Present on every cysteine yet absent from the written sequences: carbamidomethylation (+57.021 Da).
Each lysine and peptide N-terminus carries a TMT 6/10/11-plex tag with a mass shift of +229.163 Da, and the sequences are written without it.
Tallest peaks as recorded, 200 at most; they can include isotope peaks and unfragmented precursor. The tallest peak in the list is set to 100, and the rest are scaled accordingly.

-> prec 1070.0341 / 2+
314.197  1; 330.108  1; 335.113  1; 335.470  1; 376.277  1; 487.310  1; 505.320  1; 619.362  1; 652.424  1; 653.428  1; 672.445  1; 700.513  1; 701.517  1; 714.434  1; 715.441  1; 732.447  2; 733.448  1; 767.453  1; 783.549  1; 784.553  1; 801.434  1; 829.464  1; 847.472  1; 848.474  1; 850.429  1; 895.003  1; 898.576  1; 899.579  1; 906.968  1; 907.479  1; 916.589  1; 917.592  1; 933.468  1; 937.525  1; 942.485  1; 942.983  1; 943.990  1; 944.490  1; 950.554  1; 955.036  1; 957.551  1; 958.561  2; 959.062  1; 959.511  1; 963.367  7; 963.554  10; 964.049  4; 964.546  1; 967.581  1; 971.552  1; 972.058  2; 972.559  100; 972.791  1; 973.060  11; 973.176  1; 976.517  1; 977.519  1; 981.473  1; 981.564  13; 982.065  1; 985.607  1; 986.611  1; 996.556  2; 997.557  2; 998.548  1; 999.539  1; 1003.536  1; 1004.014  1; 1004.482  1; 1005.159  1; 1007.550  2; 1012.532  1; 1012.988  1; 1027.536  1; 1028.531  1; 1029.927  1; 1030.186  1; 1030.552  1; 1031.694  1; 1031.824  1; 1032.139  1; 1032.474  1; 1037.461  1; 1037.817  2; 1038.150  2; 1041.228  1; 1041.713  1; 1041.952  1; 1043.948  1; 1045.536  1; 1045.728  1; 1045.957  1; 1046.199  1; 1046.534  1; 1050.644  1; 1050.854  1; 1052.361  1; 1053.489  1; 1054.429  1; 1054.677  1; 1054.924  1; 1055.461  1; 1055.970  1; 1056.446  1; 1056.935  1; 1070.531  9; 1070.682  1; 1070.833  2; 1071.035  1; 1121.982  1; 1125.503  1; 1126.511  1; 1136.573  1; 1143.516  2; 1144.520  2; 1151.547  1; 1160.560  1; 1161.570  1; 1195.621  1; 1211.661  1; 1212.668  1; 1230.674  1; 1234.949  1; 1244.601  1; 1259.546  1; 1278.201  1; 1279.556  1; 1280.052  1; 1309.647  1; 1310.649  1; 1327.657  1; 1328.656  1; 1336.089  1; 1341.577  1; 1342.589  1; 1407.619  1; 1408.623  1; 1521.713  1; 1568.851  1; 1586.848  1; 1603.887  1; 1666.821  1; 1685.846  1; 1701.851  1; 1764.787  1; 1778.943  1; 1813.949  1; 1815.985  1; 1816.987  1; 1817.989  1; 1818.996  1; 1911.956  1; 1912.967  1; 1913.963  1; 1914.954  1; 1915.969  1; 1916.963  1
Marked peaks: y1 376.28 | y2-H2O 487.31 | y2 505.32 | y3 619.36 | b2 700.51 | b2 isotope 701.52 | y4-H2O 714.43 | y4-H2O isotope 715.44 | y4 732.45 | y4 isotope 733.45 | b3-H3PO4 783.55 | b3-H3PO4 isotope 784.55 | y5-H2O 829.46 | y5 847.47 | y5 isotope 848.47 | b4-H3PO4 898.58 | b4-H3PO4 isotope 899.58 | y6 976.52 | b4 996.56 | b4 isotope 997.56 | y7-H3PO4 1045.54 | y7-H2O 1125.50 | y7 1143.52 | y7 isotope 1144.52 | y8-H3PO4 1160.56 | y8-H3PO4 isotope 1161.57 | b7-H3PO4 1309.65 | b7-H3PO4 isotope 1310.65 | y9-H3PO4 1341.58 | y9-H3PO4 isotope 1342.59 | b7 1407.62
ID: IKT(ph)DS(ph)EDINEK
Match confidence: weak, 60%
Observed mass: 2138.054 Da

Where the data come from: The origin of the sample is Plasmodium falciparum 3D7. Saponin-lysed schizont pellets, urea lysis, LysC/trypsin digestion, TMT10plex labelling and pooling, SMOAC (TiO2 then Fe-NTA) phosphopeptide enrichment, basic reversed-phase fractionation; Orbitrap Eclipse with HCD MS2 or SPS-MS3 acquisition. Conditions of this sample: strain: 3D7 DiCre PP7-HA:loxP; material: schizonts (saponin-lysed parasite pellet); medium: RPMI 1640 with Albumax II in human erythrocytes; extract: SMOAC phosphopeptide enrichment, basic reversed-phase fractionation; tmt channels: vehicle (DMSO) vs rapamycin-induced PP7 disruption, 5 each; fraction: fraction 4. The proteins underwent trypsin digestion. Instrument and fragmentation method: Orbitrap Eclipse, CID.